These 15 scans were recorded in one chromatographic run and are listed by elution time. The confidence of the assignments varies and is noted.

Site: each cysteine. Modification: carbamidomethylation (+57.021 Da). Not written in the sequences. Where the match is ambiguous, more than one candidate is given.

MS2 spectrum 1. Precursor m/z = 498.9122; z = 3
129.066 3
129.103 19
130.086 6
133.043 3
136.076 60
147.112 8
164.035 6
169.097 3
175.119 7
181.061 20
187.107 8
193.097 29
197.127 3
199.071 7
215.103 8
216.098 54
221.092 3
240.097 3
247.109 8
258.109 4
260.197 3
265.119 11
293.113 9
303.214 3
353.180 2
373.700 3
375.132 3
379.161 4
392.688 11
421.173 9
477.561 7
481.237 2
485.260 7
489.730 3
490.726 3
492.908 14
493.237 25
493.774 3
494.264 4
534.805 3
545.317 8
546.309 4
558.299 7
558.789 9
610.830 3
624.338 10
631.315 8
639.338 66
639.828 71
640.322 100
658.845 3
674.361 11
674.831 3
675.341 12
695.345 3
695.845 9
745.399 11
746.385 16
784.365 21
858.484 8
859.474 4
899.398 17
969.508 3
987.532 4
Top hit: SQYEQ[Deamidated]LAEQNRK, probability 0.55; or SQYEQLAEQ[Deamidated]NRK, probability 0.20; or SQYEQLAEQN[Deamidated]RK, probability 0.15
Peak annotations for the leading candidate: y10^2+ (640.322), immonium Y (136.076), b2 (216.098), prec-17^3+ (493.237), y1-18 (129.103), prec-18^3+ (492.908), y6 (745.399), YE-28 internal (265.119), y5 (674.361), y9^2+ (558.789), y11-17^2+ (695.845), QYE internal (421.173), YE internal (293.113), y10-18^2+ (631.315), y7 (858.484), y1 (147.112), y4 (545.317), b2-17 (199.071), y8-18^2+ (485.260), y1-17 (130.086), y8 (987.532), EQ internal (258.109), b3 (379.161), y8^2+ (494.264), EQ-18 internal (240.097), y2 (303.214), y11-18^2+ (695.345), y8-18 (969.508)

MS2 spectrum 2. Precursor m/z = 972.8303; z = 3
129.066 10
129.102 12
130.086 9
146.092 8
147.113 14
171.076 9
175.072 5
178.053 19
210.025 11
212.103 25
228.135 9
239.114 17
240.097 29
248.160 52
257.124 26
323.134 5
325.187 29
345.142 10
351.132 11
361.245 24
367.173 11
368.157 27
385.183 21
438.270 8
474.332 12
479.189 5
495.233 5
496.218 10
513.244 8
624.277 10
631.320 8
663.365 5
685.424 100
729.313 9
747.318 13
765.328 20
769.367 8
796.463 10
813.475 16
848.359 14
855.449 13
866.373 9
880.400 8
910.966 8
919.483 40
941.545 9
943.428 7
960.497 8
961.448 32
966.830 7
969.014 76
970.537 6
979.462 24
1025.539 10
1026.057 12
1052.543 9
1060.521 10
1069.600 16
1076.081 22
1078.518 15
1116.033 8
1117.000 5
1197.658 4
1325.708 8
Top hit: SSSTSSEVTIVQQQQQQQQQPNLITK at M+1, probability 0.99
Calculated mass: 2914.4632 Da | Order not shown by the fragments: S3-V8, P21-N22
Peak annotations: y6 (685.424), y16^2+ (969.014), y2 (248.160), y15^2+ (919.483), b10-18 (961.448), PNL internal (325.187), QQ internal (257.124), PN internal (212.103), b10 (979.462), y3 (361.245), y18^2+ (1076.081), QQQ internal (385.183), b8 (765.328), y9 (1069.600), y7 (813.475), b11 (1078.518), y1 (147.113), b9-18 (848.359), b8-18 (747.318), y14^2+ (855.449), y4 (474.332), y1-18 (129.102), b11-18 (1060.521), y7-17 (796.463), y17^2+ (1025.539), b4-18 (345.142), y8 (941.545), b9 (866.373), y1-17 (130.086), VQ internal (228.135), PNLI internal (438.270), QQQQ internal (513.244), y11 (1325.708), y15-17^2+ (910.966), y16-17^2+ (960.497), prec-17^3+ (966.830), b2 (175.072), y11^2+ (663.365), y10 (1197.658)

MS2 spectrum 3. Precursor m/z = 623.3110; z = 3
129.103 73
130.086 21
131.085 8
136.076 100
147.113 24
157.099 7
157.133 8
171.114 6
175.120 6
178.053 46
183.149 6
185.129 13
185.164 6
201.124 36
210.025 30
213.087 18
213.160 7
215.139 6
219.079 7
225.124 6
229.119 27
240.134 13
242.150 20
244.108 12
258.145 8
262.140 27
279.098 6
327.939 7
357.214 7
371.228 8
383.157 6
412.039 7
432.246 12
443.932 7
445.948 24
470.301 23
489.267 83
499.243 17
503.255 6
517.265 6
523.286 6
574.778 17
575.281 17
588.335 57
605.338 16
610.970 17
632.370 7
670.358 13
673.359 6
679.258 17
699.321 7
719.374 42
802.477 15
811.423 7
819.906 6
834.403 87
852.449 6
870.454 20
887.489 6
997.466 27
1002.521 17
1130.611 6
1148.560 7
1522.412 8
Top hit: VEKIPDSTYDMVGGLDK at M+1, probability 0.99
Calculated mass: 1865.9081 Da | Order not shown by the fragments: V1-E2, P5-T8, G14-L15
Peak annotations: immonium Y (136.076), y8 (834.403), y5 (489.267), y1-18 (129.103), y6 (588.335), y7 (719.374), a2 (201.124), y9 (997.466), y2 (262.140), b2 (229.119), y1 (147.113), b4 (470.301), y1-17 (130.086), b8 (870.454), PD internal (213.087), b10^2+ isotope (575.281), PDSTYD internal (679.258), b10^2+ (574.778), EK-18 internal (240.134), y4 (432.246), EKI internal (371.228), EK internal (258.145), b3 (357.214), y13^2+ (699.321), b9^2+ (517.265), GL internal (171.114), b8-18 (852.449), YD internal (279.098), y15^2+ (819.906)

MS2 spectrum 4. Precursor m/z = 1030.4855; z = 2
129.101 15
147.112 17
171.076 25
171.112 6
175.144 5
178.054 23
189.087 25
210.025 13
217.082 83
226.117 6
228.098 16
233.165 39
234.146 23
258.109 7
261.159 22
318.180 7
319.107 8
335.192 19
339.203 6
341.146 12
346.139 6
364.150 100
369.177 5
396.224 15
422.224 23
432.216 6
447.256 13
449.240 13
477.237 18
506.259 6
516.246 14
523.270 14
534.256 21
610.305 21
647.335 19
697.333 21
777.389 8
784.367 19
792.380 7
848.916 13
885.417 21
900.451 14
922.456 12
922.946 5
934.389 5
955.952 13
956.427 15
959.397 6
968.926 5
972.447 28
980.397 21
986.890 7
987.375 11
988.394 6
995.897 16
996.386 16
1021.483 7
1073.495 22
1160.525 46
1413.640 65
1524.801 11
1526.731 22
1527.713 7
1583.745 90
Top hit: TDFIGIN[Ammonia-loss]GVSTSTSSSTSTSK, probability 0.70
Peak annotations: b3 (364.150), y17 (1583.745), b2 (217.082), y15 (1413.640), y12 (1160.525), FI-28 internal (233.165), y10 (972.447), a2 (189.087), y2 (234.146), y4 (422.224), y16 (1526.731), FI internal (261.159), y11 (1073.495), y6 (610.305), y9 (885.417), y7 (697.333), b5 (534.256), b6 (647.335), y8 (784.367), y3 (335.192), b4 (477.237), y1 (147.112), y1-18 (129.101), b5-18 (516.246), y5 (523.270), b9 (900.451), y18^2+ (848.916), a4 (449.240), N[Ammonia-loss]GVS internal (341.146), y19^2+ (922.456), FIG internal (318.180), prec-18^2+ (1021.483), y17^2+ (792.380), b3-18 (346.139), a5 (506.259), IG internal (171.112)

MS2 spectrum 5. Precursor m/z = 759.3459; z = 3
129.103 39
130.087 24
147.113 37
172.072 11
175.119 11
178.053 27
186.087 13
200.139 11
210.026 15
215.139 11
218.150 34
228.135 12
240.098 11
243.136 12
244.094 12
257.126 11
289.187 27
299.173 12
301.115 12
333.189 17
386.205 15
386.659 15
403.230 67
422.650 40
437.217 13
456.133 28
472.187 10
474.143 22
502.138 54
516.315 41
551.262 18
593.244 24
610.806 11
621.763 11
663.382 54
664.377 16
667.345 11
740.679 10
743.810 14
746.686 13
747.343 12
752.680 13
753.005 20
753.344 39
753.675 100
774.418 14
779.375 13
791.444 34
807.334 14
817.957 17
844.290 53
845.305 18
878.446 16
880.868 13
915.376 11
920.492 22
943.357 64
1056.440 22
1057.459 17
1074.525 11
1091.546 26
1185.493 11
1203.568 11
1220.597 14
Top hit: QQQQQEKEEEEVVEEEEK at M+1, probability 0.35
Peak annotations: y12^2+ (753.344), y1-18 (129.103), y1 (147.113), y1-17 (130.087), b17-17^2+ (1056.440), prec-18^3+ (753.005), y9-18^2+ (551.262), b2 (257.126), b2-17 (240.098)

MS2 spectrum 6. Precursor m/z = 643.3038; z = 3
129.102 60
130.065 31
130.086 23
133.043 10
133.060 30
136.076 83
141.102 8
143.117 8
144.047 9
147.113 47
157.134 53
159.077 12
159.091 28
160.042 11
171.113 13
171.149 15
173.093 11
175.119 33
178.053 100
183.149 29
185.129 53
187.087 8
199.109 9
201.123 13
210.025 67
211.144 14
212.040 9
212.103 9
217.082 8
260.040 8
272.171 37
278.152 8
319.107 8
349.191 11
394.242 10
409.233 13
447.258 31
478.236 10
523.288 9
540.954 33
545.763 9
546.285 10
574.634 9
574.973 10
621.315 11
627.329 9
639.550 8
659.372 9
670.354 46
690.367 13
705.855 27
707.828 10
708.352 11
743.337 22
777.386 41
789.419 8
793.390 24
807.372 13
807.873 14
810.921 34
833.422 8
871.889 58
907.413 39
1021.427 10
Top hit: LAEQAERYEEMVEAMK at M+1, probability 0.99
Calculated mass: 1925.8863 Da | Order not shown by the fragments: E6-E9, M11-V12
Peak annotations: immonium Y (136.076), y1-18 (129.102), y14^2+ (871.889), b2 (185.129), a2 (157.134), y1 (147.113), y15^2+ (907.413), y1-17 (130.086), y12^2+ (743.337), y13^2+ isotope (807.873), y13^2+ (807.372), y3 (349.191), y6 (708.352), y11^2+ (707.828), y4 (478.236), b9^2+ (545.763), y2 (278.152)

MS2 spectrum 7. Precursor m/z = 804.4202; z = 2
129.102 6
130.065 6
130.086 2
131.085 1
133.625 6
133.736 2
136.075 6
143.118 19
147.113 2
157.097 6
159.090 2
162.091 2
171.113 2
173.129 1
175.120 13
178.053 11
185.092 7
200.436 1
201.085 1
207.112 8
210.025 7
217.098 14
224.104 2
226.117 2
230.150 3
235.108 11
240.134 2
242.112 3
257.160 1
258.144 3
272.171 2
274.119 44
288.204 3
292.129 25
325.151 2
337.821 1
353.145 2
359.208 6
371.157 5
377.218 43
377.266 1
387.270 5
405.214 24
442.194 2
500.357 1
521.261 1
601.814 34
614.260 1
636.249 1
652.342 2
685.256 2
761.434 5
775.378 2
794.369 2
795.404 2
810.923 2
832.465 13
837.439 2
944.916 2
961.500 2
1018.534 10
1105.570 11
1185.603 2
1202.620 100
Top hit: FSGIPSGEACTIVLR at M+1, probability 0.99
Calculated mass: 1605.8185 Da | Order not shown by the fragments: F1-S2, G7-E8, C10-T11
Peak annotations: y11 (1202.620), b3-18 (274.119), a4 (377.218), y11^2+ (601.814), b3 (292.129), b4 (405.214), GI-28 internal (143.118), b2-18 (217.098), y7 (832.465), y1 (175.120), y10 (1105.570), b2 (235.108), y9 (1018.534), a2 (207.112), PS internal (185.092), PS-28 internal (157.097), y6 (761.434), PSGE internal (371.157), y3 (387.270), SGI internal (258.144), y2 (288.204), PSG internal (242.112), GI internal (171.113), SGI-18 internal (240.134), PSG-18 internal (224.104), PSGEA internal (442.194), prec-17^2+ (795.404), y11-17 (1185.603), EA internal (201.085), y4 (500.357)

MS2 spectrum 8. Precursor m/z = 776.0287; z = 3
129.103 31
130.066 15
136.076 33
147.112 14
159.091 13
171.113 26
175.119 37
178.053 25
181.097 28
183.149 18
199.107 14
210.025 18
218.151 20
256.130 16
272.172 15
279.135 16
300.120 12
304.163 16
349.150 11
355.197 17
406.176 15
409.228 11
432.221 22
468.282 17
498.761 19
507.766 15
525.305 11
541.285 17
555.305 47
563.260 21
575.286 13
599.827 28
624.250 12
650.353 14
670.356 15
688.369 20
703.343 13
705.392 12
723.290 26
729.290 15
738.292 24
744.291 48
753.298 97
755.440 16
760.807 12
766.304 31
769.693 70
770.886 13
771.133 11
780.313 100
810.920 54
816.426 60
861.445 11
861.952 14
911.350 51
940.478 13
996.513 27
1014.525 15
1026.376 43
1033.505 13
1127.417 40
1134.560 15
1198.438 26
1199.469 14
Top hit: IPSAVGYQPTLATDMGCMQER at M+1, probability 0.98
Calculated mass: 2324.0599 Da | Order not shown by the fragments: I1-V5, P9-T10, L11-A12
Peak annotations: y6 (780.313), prec-18^3+ (769.693), b8 (816.426), y7 (911.350), y8 (1026.376), y9 (1127.417), y1 (175.119), immonium Y (136.076), PT-18 internal (181.097), b10-18 (996.513), AV internal (171.113), y5 (723.290), y3 (432.221), y4 (563.260), b7 (688.369), a2 (183.149), PSAV internal (355.197), b5 (468.282), y2 (304.163), PSA internal (256.130), b10 (1014.525), b7-18 (670.356), PT internal (199.107), PSAVGY internal (575.286), GYQ internal (349.150), b6 (525.305)

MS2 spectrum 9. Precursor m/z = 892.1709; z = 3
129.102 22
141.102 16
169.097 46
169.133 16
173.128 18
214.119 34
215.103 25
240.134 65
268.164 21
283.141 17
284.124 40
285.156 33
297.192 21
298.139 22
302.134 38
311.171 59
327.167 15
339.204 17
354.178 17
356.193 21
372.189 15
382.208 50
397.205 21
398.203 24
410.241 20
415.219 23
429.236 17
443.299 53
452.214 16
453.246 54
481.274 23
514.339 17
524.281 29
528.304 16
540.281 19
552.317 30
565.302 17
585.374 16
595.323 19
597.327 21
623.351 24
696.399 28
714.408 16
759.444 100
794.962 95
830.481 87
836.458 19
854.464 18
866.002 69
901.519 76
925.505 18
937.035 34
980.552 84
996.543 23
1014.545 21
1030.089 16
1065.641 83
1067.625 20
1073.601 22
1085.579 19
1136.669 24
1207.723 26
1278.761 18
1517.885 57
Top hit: VDSILSVSAAAAAPAAAAAPVAAAAAAPAKK at M+1, probability 0.99
Calculated mass: 2672.4861 Da | Order not shown by the fragments: V1-D2, P14-A16, P20-A25, P28-K31
Peak annotations: y18^2+ (759.444), y19^2+ (794.962), y20^2+ (830.481), y24^2+ (980.552), y12 (1065.641), y22^2+ (901.519), y21^2+ (866.002), AAP internal (240.134), AAAP internal (311.171), y18 (1517.885), PAAAAA internal (453.246), y4 (443.299), PAAAA internal (382.208), AP internal (169.097), b3-18 (284.124), b3 (302.134), AAA internal (214.119), y23^2+ (937.035), AAAA internal (285.156), b7-18 (696.399), y14 (1207.723), b2 (215.103), y13 (1136.669), b11-18 (996.543), b4 (415.219), PVAAAA internal (481.274), y26^2+ (1073.601), y1-18 (129.102), b6-18 (597.327), b11 (1014.545), PAK internal (297.192), b4-18 (397.205), APV internal (268.164), PVAAA internal (410.241), b12 (1085.579), y15 (1278.761), b10-18 (925.505), b9-18 (854.464), AAPV internal (339.204), y5 (514.339), DSIL internal (429.236), AP-28 internal (141.102), b7 (714.408), b5 (528.304), y25^2+ (1030.089), y6 (585.374)

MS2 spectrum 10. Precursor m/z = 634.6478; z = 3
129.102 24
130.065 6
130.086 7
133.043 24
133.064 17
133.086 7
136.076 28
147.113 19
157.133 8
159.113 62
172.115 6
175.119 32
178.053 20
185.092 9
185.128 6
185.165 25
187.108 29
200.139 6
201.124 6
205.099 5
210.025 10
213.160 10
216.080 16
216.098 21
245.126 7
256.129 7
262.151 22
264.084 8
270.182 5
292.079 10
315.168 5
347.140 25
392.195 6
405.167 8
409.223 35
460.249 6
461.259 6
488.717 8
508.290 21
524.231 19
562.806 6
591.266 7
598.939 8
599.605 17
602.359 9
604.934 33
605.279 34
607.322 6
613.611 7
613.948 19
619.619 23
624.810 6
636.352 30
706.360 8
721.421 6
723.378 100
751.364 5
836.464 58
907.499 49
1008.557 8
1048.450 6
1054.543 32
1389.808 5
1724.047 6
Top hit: SVCMLSNTTAISQVFSR at M+1, probability 0.98
Calculated mass: 1899.9183 Da | Order not shown by the fragments: S1-V2, M4-L5, S6-T8
Peak annotations: y6 (723.378), a2 (159.113), y7 (836.464), y8 (907.499), y3 (409.223), y1 (175.119), y5 (636.352), b2 (187.108), b3 (347.140), immonium C(cam) (133.043), y2 (262.151), y4 (508.290), NT internal (216.098), CM internal (292.079), y9 (1008.557), CM-28 internal (264.084), y6-17 (706.360), AI-28 internal (157.133), CML internal (405.167), b5 (591.266), y2-17 (245.126), LS internal (201.124), b10-17 (1048.450), AI internal (185.128), y3-17 (392.195), LSN internal (315.168)

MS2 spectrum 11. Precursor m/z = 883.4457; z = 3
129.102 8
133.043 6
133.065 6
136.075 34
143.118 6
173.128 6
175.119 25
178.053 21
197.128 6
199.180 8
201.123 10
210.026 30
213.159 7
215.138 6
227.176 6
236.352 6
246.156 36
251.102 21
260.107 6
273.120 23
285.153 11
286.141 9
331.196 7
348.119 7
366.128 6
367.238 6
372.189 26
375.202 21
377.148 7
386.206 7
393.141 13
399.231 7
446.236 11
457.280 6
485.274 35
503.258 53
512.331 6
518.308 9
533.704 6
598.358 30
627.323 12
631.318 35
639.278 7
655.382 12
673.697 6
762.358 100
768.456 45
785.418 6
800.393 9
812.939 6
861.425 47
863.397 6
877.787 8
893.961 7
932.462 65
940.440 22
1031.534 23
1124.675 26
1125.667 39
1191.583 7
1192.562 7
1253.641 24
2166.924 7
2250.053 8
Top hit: ISGQVIGIDLGTTNSCVAVMQGAEAR at M+1, probability 0.99
Calculated mass: 2646.3105 Da | Order not shown by the fragments: I1-S2, G3-Q4, D9-S15
Peak annotations: y7 (762.358), y9 (932.462), y5 (503.258), y8 (861.425), b8 (768.456), y2 (246.156), b5 (485.274), y6 (631.318), b6 (598.358), SGQV internal (372.189), y1 (175.119), SGQ internal (273.120), y10 (1031.534), y18^2+ (940.440), y3 (375.202), b7 (655.382), y4 (446.236), b2 (201.123), GID internal (286.141), b4 (386.206), y11 (1191.583), VI internal (213.159), a5 (457.280), CV internal (260.107), immonium C(cam) (133.043), a2 (173.128)

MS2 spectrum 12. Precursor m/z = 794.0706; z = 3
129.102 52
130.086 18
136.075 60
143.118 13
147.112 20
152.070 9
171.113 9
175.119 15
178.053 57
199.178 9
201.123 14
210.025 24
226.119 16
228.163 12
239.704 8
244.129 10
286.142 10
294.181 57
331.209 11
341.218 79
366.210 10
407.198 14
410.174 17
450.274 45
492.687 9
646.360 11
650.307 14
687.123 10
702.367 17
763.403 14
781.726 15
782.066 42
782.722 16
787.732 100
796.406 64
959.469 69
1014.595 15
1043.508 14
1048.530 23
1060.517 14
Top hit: KDYGSVIGIDLGTTYSCVGVFK at M+1, probability 0.99
Calculated mass: 2378.1828 Da | Order not shown by the fragments: K1-D2, G4-V6, G8-D10, L11-T13, S16-V18, G19-V20
Peak annotations: prec-18^3+ (787.732), y8 (959.469), y7 (796.406), immonium Y (136.075), y2 (294.181), y1-18 (129.102), y4 (450.274), b10 (1048.530), y1 (147.112), y1-17 (130.086), b14-17^2+ (702.367), b2-18 (226.119), b3 (407.198), b20^2+ (1043.508), b7 (763.403), b6 (650.307), y9 (1060.517), IG-28 internal (143.118), GID internal (286.142), b2 (244.129), IG internal (171.113)

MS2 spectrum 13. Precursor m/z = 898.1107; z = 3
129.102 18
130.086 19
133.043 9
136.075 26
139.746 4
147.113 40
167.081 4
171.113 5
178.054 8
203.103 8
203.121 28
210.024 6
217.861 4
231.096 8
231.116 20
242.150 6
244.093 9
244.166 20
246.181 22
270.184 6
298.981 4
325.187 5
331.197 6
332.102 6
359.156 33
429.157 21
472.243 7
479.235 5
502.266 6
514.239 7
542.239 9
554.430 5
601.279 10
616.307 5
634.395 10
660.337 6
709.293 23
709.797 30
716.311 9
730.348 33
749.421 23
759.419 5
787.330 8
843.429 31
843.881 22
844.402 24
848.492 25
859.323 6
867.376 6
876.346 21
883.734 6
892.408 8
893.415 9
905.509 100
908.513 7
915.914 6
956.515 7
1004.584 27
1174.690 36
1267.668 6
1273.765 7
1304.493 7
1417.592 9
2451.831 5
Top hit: TEQIEDCPCGNIVGLVGVDQFLVK at M+2, probability 0.99
Calculated mass: 2689.3091 Da | Order not shown by the fragments: T1-E2, P8-N11, G14-L15, Q20-L22
Peak annotations: y8 (905.509), y1 (147.113), y11 (1174.690), b3 (359.156), y9 (1004.584), y7 (848.492), y6 (749.421), y2 (246.181), b7 (876.346), PCGN internal (429.157), y1-17 (130.086), y1-18 (129.102), y5 (634.395), b5 (601.279), immonium C(cam) (133.043), DQ internal (244.093), PCGNI internal (542.239), b6 (716.311), b12 (1417.592), b2 (231.096), a2 (203.103), y12 (1273.765), b4 (472.243), b11 (1304.493), QI internal (242.150), CGN internal (332.102), IVG internal (270.184), b7-17 (859.323), GL internal (171.113)

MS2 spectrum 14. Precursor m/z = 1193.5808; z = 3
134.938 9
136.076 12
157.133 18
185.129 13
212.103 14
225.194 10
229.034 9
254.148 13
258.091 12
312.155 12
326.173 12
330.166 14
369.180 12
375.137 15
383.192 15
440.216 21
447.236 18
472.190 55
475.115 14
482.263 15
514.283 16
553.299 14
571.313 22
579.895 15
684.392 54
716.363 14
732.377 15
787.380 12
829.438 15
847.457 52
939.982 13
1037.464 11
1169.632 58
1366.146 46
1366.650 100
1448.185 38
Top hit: AISELGIYPCVDPLDSTSLMMDPNIIGVEHYK at M+1, probability 0.90
Calculated mass: 3576.7190 Da | Order not shown by the fragments: A1-I2, S3-L5, P9-D22, P23-I26, G27-E29, H30-K32
Peak annotations: y24^2+ isotope (1366.650), y10 (1169.632), PCVD internal (472.190), b7 (684.392), b8 (847.457), y24^2+ (1366.146), b6 (571.313), DPNI internal (440.216), a2 (157.133), y3 (447.236), b5 (514.283), y6 (732.377), b8-18 (829.438), b4-18 (383.192), PN internal (212.103), ISE internal (330.166), b6-18 (553.299), b2 (185.129), b3-18 (254.148), VDP internal (312.155), DPL internal (326.173), immonium Y (136.076), PC internal (258.091)

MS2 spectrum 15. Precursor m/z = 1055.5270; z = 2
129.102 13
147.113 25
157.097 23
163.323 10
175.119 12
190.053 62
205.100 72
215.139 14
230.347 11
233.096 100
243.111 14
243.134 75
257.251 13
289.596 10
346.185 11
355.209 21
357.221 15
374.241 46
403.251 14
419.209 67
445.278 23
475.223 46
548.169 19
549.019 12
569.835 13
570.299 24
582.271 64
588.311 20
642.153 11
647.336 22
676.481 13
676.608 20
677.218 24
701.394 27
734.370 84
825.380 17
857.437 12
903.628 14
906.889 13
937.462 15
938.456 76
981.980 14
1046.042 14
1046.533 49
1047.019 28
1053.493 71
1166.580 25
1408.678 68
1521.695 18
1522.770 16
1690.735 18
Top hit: TMLELLNQLDGFSSDANIK at M+1, probability 0.99
Calculated mass: 2108.0460 Da | Order not shown by the fragments: T1-M2, N7-Q8, G11-F12, S14-D15, N17-I18
Peak annotations: b2 (233.096), y7 (734.370), y9 (938.456), LE internal (243.134), a2 (205.100), y10 (1053.493), y13 (1408.678), prec-17^2+ (1046.533), b4 (475.223), y3 (374.241), b6 (701.394), y11 (1166.580), y1 (147.113), b5-18 (570.299), y4 (445.278), y6 (647.336), b5 (588.311), NQ internal (243.111), LE-28 internal (215.139), prec-18^2+ (1046.042), y1-18 (129.102), b3 (346.185)

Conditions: The sample analysed here came from Dictyostelium discoideum. Sample conditions: strain: AX3; genotype: wild type; treatment: immunoprecipitation with anti-O-Ser-fucose antibody; extract: anti-FOS immunoprecipitate. The digest was prepared with trypsin. MS instrument: Q Exactive Plus | fragmentation: HCD.